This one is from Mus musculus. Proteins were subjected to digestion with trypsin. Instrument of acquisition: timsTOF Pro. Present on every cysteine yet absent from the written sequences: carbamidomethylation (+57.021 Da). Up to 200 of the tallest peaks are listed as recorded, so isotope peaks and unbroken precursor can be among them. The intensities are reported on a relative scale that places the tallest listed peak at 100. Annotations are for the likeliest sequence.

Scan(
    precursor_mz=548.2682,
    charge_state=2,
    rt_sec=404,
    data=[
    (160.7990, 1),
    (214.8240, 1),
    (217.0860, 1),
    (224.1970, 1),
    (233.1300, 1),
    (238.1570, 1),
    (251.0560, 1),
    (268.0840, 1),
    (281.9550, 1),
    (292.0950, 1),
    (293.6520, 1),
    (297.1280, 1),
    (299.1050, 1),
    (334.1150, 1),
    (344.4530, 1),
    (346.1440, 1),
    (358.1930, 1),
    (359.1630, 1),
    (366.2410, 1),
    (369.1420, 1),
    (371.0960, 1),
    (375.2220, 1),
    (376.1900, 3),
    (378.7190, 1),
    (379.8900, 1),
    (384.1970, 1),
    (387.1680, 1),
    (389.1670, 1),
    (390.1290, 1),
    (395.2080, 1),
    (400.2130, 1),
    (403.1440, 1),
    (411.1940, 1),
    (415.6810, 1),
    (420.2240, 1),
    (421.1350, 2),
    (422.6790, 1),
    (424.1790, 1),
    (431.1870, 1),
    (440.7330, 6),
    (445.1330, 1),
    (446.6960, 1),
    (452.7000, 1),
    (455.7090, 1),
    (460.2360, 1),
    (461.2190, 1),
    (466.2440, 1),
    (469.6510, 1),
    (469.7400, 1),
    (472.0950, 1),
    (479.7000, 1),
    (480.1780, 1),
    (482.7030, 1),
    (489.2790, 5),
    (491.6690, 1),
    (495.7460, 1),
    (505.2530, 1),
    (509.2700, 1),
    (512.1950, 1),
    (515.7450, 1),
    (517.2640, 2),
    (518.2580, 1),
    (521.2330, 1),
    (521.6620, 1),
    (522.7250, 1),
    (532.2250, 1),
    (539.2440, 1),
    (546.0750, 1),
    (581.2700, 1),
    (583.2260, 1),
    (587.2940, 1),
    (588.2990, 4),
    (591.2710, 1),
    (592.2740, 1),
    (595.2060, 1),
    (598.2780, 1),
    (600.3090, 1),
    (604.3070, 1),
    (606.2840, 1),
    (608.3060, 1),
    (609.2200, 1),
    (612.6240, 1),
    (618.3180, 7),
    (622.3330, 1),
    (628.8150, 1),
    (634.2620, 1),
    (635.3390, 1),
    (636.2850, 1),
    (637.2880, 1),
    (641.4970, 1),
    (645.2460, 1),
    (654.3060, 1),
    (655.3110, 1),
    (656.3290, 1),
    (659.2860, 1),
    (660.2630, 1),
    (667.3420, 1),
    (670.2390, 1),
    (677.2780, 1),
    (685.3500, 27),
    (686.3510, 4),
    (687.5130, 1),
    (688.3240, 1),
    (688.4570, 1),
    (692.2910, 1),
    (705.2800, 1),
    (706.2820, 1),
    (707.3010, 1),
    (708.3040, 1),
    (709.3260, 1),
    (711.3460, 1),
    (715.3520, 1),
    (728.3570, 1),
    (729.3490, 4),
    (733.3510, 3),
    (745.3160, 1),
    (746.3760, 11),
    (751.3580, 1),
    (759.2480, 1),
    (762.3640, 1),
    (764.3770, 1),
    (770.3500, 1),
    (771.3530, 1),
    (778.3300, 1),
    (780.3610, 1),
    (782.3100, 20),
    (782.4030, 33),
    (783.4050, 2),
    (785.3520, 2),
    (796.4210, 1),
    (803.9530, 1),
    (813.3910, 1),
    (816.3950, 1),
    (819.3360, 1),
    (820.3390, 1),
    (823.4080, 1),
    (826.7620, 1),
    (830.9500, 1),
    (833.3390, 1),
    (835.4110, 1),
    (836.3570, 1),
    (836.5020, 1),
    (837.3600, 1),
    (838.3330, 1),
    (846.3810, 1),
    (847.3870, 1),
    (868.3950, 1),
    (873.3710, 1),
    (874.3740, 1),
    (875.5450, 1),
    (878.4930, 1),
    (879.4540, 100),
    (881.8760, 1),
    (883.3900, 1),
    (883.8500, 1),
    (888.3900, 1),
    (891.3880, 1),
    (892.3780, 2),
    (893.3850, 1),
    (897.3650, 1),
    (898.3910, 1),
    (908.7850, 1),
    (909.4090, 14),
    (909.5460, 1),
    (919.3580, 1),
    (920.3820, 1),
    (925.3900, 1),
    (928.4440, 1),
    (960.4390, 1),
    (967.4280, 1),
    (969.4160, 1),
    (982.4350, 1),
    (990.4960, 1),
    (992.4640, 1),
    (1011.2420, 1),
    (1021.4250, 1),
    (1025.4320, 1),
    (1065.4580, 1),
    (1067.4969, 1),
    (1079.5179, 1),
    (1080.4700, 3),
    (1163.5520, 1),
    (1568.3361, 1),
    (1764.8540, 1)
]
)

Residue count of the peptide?
Residue count: 11.

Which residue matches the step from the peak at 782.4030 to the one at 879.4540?
The match is proline (P): gap 97.0510, residue mass 97.0528.

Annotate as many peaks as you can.
m/z 420.2240: int(PPPAG)
m/z 460.2360: y4
m/z 495.7460: y10-H2O++
m/z 517.2640: y5
m/z 539.2440: int(PAGPSE)
m/z 588.2990: y6
m/z 667.3420: y7-H2O
m/z 685.3500: y7
m/z 686.3510: y7 iso1
m/z 733.3510: b8
m/z 782.4030: y8
m/z 783.4050: y8 iso1
m/z 879.4540: y9
m/z 990.4960: y10-H2O

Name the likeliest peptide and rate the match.
SEPPPAGPSEK - very high

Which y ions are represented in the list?
y4, y5, y6, y7, y8 and y9.

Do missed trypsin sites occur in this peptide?
No.

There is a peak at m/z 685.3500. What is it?
For m/z 685.3500, the assignment is y7: the last 7 residues (PAGPSEK), charge 1+.

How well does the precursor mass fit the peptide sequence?
The theoretical value, m/z 548.2695, yields a relative error of -2.3 ppm.